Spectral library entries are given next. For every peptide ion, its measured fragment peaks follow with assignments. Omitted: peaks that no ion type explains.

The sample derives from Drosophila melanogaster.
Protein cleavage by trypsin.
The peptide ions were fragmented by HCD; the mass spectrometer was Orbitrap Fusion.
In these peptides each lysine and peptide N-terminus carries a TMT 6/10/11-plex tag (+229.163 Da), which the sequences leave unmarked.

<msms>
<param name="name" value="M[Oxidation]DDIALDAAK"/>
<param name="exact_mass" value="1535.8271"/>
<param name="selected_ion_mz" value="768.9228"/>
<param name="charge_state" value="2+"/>
<mz>230.170 376.275 428.234 447.312 518.349 543.260 607.259 633.376 656.344 727.382 736.920 737.422 746.461 817.498 840.466 930.580 955.492 1026.530 1045.606 1097.567</mz>
<rel_int>100 59 12 10 29 35 4 10 8 13 53 83 8 10 5 8 19 5 5 5</rel_int>
<ion>"intact tag" "y1" "b2-CH4SO" "y2" "y3" "b3-CH4SO" "b3" "y4" "b4-CH4SO" "b5-CH4SO" "prec-CH4SO++" "prec-CH4SO++ isotope" "y5" "y6" "b6-CH4SO" "y7" "b7-CH4SO" "b8-CH4SO" "y8" "b9-CH4SO"</ion>
</msms>
How sure: 0.99

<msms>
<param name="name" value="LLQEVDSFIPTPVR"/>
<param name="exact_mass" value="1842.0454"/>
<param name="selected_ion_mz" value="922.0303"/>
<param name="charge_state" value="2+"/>
<mz>120.081 169.133 175.119 197.128 229.118 230.170 257.160 315.258 343.253 354.213 371.192 371.239 428.342 456.337 552.312 556.401 569.339 584.396 682.423 685.444 713.439 812.506 916.523 927.533 1014.566 1031.549 1130.617 1133.641 1143.623 1161.631 1259.661 1274.714 1275.719 1369.706 1387.718 1388.721 1500.804 1501.806</mz>
<rel_int>10 10 22 7 7 100 3 31 48 28 9 9 3 30 15 4 18 24 8 4 27 10 52 26 16 9 10 3 8 14 7 11 11 3 9 9 15 18</rel_int>
<ion>"imm(F)" "int. PV-CO" "y1" "int. PV" "int. EV" "intact tag" "y2-NH3" "a1" "b1" "y3-NH3" "int. LQE" "y3" "a2" "b2" "y5-NH3" "a3" "y5" "b3" "y6" "a4" "b4" "b5" "y8" "b6" "b7" "y9" "y10" "a8" "b8-H2O" "b8" "y11" "b9" "b9 isotope" "y12-H2O" "y12" "y12 isotope" "y13" "y13 isotope"</ion>
</msms>
How sure: 0.99

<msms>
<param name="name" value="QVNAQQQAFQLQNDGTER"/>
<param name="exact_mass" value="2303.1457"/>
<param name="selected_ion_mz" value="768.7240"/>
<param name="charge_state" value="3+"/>
<mz>120.081 175.119 200.103 230.170 257.124 276.134 304.161 330.233 347.171 358.228 429.302 457.296 462.230 571.339 577.257 614.382 642.376 674.273 691.299 742.440 753.409 770.435 801.348 802.329 819.359 870.498 898.493 932.442 1026.551 1042.491 1043.474 1060.500 1097.588 1207.567 1208.570 1278.604 1279.607</mz>
<rel_int>33 29 13 38 16 16 7 12 8 64 8 51 86 100 12 18 80 7 27 19 9 94 8 14 36 8 38 44 16 7 16 20 9 23 31 16 20</rel_int>
<ion>"imm(F)" "y1" "int. AQ" "intact tag" "int. QQ" "int. FQ" "y2" "a1" "int. QAF" "b1" "a2" "b2" "y4" "b3" "y5" "a4" "b4" "y6-NH3" "y6" "a5" "b5-NH3" "b5" "y7-H2O" "y7-NH3" "y7" "a6" "b6" "y8" "b7" "y9-H2O" "y9-NH3" "y9" "b8" "y10" "y10 isotope" "y11" "y11 isotope"</ion>
</msms>
How sure: 0.99